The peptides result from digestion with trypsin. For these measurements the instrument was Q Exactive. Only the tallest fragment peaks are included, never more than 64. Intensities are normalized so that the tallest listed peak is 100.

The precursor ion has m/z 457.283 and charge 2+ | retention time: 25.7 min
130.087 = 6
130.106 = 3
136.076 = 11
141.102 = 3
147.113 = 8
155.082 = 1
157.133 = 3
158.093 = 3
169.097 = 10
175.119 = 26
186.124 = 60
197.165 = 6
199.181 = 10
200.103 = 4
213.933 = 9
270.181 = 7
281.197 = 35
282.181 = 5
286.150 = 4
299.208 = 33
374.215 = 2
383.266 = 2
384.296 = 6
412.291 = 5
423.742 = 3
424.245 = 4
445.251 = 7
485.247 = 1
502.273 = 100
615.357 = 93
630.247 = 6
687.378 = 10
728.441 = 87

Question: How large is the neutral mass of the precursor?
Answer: 912.551 Da [(m/z − 1.00728) × 2].

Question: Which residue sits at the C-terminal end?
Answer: Arginine (R)

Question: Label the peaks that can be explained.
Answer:
  502.273 y(5)
  615.357 y(6)
  728.441 y(7)
  186.124 b(2)
  281.197 b(3)-H2O
  299.208 b(3)
  175.119 y(1)
  169.097 b(2)-NH3
  445.251 y(4)
  384.296 a(4)
  412.291 b(4)
  282.181 b(3)-NH3
  200.103 AQ internal
  286.150 y(2)-NH3
  158.093 y(1)-NH3
  374.215 y(3)
  485.247 y(5)-NH3

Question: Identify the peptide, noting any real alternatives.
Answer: {"GKLIGAAQR": "99%"}

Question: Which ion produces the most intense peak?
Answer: The m/z 502.273 peak is y(5), meaning the last 5 residues (GAAQR), charge 1+.

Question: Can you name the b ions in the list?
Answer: b2, b3 and b4.

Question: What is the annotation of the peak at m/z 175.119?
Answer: The annotation at m/z 175.119 is y(1), which stands for the last residue (R), charge 1+.